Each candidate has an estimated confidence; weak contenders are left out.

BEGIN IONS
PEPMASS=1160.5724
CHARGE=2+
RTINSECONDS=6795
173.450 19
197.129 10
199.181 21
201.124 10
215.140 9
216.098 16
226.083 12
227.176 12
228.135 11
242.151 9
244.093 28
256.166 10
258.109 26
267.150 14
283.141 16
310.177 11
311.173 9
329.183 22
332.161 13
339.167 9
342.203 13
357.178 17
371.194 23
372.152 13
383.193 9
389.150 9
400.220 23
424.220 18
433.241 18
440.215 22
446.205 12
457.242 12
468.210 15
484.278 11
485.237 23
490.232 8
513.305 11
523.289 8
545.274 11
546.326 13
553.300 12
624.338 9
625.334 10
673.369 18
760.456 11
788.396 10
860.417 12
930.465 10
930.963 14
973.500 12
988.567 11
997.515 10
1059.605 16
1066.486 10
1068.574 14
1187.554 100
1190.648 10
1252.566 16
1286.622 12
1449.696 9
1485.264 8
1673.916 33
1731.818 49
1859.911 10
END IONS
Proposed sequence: KFGFGDGEDIWPAYLTVNYK
Reliability: good
Modifications: none
Molecular formula: C111H154N24O31
Error: +3.9 ppm
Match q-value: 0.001
Source protein: 34 kDa membrane antigen (HMPREF0397_0432, D5RB47)
Residues: 102-121
Organism: Fusobacterium nucleatum
Residues the ladder does not order: K1-I10, P12-L15, Y19-K20
Peaks accounted for: 310.177 y2 +YK | 424.220 y3 +N | 523.289 y4 +V | 624.338 y5 +T | 1068.574 y9 | 1066.486 b10 | 1252.566 b11 +W

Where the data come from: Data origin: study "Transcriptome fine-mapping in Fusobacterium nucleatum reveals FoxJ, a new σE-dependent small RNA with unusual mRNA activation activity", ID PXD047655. The material is from Fusobacterium nucleatum subsp. nucleatum ATCC 23726. The sample: strain: ATCC 23726; material: cells; genome: NZ_CP028109.1. The peptides come from proteins digested with trypsin. The peptide ions were fragmented by HCD; the mass spectrometer was Orbitrap Fusion.